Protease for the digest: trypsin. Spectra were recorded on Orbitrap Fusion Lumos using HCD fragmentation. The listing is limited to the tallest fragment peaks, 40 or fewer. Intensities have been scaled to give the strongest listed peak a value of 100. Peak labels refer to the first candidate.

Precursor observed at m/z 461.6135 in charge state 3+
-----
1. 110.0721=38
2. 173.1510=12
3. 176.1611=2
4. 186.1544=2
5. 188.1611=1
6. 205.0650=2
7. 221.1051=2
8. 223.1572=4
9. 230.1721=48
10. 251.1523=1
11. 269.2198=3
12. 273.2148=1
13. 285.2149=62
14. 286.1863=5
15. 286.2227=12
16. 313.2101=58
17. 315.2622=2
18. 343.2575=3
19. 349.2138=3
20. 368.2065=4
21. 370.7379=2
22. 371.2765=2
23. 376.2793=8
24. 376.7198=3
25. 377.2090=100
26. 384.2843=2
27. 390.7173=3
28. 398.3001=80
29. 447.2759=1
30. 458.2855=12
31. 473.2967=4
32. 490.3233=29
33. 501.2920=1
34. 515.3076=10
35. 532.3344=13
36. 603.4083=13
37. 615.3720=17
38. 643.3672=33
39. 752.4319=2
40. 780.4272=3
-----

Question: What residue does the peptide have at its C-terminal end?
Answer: It is lysine (K).

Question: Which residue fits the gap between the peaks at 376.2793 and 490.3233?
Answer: Delta = 114.0440; match: asparagine (N) (residue mass 114.0429).

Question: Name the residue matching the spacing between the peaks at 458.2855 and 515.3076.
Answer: The step is 57.0221; glycine (G) has residue mass 57.0215 and matches it.

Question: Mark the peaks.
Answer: 376.28 is y1 | 490.32 is y2 | 603.41 is y3 | 370.74 is y4(2+) | 343.26 is b1 | 458.29 is b2 | 515.31 is b3 | 643.37 is b4 | 780.43 is b5 | 390.72 is b5(2+) | 473.30 is y2-17 | 315.26 is a1 | 615.37 is a4 | 752.43 is a5 | 110.07 is imm. H | 230.17 is intact tag

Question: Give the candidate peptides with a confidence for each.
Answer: {"(+229.16)-LDGQHINK(+229.16)": "very high"}